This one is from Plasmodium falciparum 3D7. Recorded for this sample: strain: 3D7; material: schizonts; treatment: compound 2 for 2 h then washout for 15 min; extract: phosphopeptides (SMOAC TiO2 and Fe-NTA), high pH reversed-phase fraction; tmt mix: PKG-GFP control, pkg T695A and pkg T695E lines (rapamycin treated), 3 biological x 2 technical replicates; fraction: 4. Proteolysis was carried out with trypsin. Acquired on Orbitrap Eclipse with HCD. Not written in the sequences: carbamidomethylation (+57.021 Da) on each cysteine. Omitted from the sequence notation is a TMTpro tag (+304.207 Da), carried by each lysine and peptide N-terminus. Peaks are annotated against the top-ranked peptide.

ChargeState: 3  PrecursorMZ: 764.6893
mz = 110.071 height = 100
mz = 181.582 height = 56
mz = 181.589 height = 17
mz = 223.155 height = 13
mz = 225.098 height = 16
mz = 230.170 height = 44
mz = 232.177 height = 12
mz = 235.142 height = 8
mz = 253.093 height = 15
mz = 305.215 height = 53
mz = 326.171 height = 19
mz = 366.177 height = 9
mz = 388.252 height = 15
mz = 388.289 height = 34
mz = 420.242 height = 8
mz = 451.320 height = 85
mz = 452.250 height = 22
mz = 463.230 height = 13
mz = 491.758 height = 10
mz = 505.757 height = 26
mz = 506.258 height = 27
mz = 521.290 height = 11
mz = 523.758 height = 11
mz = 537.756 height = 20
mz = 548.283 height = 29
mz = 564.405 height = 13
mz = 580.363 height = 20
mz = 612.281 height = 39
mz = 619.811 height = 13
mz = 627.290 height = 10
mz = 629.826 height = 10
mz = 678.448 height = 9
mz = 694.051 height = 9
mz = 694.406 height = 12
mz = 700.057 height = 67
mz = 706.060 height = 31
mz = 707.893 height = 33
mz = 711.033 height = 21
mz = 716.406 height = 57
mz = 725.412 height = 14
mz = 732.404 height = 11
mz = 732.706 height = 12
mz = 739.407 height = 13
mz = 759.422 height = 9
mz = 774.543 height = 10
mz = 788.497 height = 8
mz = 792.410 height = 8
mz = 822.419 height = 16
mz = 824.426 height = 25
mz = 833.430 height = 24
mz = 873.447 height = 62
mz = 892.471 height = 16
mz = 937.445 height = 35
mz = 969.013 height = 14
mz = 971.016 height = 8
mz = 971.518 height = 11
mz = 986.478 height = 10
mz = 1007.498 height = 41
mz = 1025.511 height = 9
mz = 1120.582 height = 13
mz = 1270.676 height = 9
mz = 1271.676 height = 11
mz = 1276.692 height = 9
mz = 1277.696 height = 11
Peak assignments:
ion	m/z
y1+	451.320
y2+	580.363
y3+	694.406
b1+	452.250
b2+	612.281
b4+	822.419
b5+	937.445
b6++	537.756
y5-H3PO4+	892.471
y6-H3PO4+	1007.498
y7-H3PO4+	1120.582
b2-CH4SO+	548.283
b5-CH4SO+	873.447
internal-PLD	326.171
internal-LDH	366.177
internal-PLDH	463.230
imm(H)	110.071
cleaved tag	305.215
Leading candidate: M[Oxidation]CPLDHIDS[Phospho]ENEK
How sure: 0.99
Modifications: oxidation on M1 and phosphorylation on S9
Elemental formula: C80[13C]14H153N20[15N]4O35PS2
Precursor mass error: +0.0 ppm
Matched intensity: 42%
Bonds covered: 8 of 12
Protein: Malaria antigen (PF3D7_1325400, Q8IE65)
Taxon: Plasmodium falciparum
Order not shown by the fragments: P3-L4, I7-E10